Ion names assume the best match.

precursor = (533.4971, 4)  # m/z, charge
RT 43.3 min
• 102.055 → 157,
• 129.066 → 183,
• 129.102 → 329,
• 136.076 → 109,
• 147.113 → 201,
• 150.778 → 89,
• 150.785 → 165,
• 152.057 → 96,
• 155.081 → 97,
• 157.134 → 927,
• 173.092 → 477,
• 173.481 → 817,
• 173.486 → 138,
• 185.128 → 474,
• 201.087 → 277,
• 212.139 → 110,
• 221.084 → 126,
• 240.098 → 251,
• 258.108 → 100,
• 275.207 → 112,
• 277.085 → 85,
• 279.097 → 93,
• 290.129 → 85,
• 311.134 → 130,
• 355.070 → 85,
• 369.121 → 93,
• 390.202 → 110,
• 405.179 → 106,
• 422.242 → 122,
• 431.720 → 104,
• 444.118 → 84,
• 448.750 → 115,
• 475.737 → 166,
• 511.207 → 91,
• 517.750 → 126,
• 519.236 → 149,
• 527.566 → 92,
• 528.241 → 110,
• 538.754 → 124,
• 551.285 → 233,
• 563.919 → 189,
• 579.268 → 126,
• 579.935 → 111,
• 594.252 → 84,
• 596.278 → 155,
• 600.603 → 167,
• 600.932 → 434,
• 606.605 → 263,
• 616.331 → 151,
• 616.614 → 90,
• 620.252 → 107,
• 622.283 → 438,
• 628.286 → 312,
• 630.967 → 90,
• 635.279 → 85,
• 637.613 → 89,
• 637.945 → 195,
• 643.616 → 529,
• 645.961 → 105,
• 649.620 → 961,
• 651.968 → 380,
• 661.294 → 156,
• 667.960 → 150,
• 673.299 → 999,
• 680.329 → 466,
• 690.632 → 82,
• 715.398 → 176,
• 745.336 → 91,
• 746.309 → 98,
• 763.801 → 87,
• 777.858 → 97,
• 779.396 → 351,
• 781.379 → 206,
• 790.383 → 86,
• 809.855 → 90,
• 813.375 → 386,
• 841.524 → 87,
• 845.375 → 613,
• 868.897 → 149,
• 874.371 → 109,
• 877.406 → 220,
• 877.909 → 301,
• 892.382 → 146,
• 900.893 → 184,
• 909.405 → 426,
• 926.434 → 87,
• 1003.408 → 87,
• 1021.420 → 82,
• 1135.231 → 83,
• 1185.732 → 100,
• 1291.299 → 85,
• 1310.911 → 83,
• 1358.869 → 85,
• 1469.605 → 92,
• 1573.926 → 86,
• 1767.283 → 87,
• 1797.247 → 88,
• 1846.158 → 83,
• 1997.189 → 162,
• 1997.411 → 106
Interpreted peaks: y1+ +K at 147.11; y2+ +K at 275.21; y3+ +M(+15.99) at 422.24; y4+ +E at 551.29; y5+ +E at 680.33; y6+ +V at 779.40; y6++ at 390.20; y7+ +M(+15.99) at 926.43; y8++ +E at 528.24; y11++ +RYD at 745.34; y12++ +E at 809.86; y13++ +A at 845.38; y13+++ at 563.92; y14++ +Q at 909.41; y14+++ at 606.61; y15+++ +E at 649.62; y16+++ +A at 673.30; b2+ +LA at 185.13; b9++ at 538.75; y1-H2O+ at 129.10; y5-CH4SO+ at 616.33; y6-CH4SO+ at 715.40; y8-H2O++ at 519.24; y12-CH4SO++ at 777.86; y13-CH4SO++ at 813.38; y14-CH4SO++ at 877.41; y14-NH3++ at 900.89; b7-NH3+ at 781.38; a2+ at 157.13; int(EM(+15.99)K) at 405.18; immonium E at 102.06; immonium Y at 136.08; y14-CH4SO++ isotope at 877.91
Likeliest peptide: LAEQAERYDEM(+15.99)VEEM(+15.99)KK
Assignment confidence: 99%
Alternative assignments: none found
Modifications: oxidation on M11 and oxidation on M15
Molecular formula: C88H143N23O34S2
Calculated mass: 2129.9609 Da
Precursor mass error: -0.8 ppm
Share of listed intensity explained: 48%
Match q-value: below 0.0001
Measured neutral mass: 2129.959 Da

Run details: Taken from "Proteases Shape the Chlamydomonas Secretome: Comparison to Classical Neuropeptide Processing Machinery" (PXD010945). Biological source: Chlamydomonas reinhardtii. Experimental condition: material: soluble secretome of mating gametes; extract: SDS-PAGE gel slice, tryptic digest. Digestion enzyme: trypsin. The peptide ions were fragmented by HCD; the mass spectrometer was Orbitrap Fusion.